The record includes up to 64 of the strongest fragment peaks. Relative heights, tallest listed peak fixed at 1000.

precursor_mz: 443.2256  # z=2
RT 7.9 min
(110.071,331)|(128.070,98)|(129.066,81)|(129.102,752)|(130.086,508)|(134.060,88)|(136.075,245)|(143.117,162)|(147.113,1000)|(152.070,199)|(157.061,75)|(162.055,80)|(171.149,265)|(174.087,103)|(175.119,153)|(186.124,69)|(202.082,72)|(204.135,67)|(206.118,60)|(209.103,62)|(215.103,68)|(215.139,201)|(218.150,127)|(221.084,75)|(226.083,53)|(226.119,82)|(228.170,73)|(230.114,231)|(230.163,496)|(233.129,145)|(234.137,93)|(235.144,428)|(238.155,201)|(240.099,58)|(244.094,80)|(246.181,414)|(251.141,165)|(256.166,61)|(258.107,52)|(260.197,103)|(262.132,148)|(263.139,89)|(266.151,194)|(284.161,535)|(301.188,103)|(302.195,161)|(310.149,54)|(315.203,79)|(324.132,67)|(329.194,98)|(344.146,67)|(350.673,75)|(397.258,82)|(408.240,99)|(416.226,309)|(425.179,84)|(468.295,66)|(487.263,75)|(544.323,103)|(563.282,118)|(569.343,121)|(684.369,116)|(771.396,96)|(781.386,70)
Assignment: NSDTAHIK, high
Modifications: none
Precursor error: +1.6 ppm
Taxon: Homo sapiens
Marked peaks: 110.071 immonium H, 129.102 y1-H2O, 130.086 y1-NH3, 147.113 y1, 174.087 a2, 202.082 b2, 260.197 y2, 310.149 int(TAH), 397.258 y3, 425.179 int(DTAH), 468.295 y4, 569.343 y5, 684.369 y6, 771.396 y7

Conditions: Sample source (organism): Homo sapiens. Sample details: strain: HEK293T; material: cells; genotype: control vector; treatment: control (empty vector); extract: anti-Flag immunoprecipitation. Enzyme used for proteolysis: trypsin. The instrument was Orbitrap Fusion Lumos, and the fragmentation method was HCD.